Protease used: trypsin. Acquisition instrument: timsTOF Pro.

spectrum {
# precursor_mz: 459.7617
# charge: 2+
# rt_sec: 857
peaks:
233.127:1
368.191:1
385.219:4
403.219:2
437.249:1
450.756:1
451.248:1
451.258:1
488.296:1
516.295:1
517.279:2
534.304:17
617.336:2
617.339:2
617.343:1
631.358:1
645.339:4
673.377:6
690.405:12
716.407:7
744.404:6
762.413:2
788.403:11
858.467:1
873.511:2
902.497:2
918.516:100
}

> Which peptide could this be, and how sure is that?
LDRPYVR
Probability: 99%

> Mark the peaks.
{"233.127": "b4-NH3(2+)", "368.191": "b3-NH3", "385.219": "b3", "403.219": "y6(2+)", "437.249": "y3", "450.756": "precursor-H2O(2+)", "451.248": "precursor-NH3(2+)", "516.295": "y4-H2O", "517.279": "y4-NH3", "534.304": "y4", "617.339": "a5", "645.339": "b5", "673.377": "y5-NH3", "690.405": "y5", "716.407": "a6", "744.404": "b6", "788.403": "y6-NH3", "918.516": "precursor"}

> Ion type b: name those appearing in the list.
b3, b5 and b6.